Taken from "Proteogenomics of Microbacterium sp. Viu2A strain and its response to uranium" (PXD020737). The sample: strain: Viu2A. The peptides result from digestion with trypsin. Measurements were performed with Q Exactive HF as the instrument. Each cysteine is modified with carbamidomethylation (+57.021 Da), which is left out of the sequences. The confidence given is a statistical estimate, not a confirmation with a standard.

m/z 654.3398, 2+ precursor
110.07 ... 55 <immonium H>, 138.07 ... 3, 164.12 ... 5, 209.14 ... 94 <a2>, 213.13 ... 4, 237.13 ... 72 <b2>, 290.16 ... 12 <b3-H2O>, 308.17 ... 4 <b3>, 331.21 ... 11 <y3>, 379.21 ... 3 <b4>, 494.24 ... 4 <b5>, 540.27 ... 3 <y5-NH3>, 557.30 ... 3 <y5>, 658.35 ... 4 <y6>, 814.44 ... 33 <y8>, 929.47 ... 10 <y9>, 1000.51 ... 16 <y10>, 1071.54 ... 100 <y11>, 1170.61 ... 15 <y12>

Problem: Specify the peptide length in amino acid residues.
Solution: Residue count: 13.

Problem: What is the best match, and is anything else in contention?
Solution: HVAADGVTPEGVR
Match probability: 0.99

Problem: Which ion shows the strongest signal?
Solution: The ion at m/z 1071.54 is y11, corresponding to the last 11 residues (AADGVTPEGVR), charge 1+.

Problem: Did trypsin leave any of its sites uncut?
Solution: Zero.

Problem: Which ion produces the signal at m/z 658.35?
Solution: The peak at m/z 658.35 is y6: the last 6 residues (TPEGVR), charge 1+.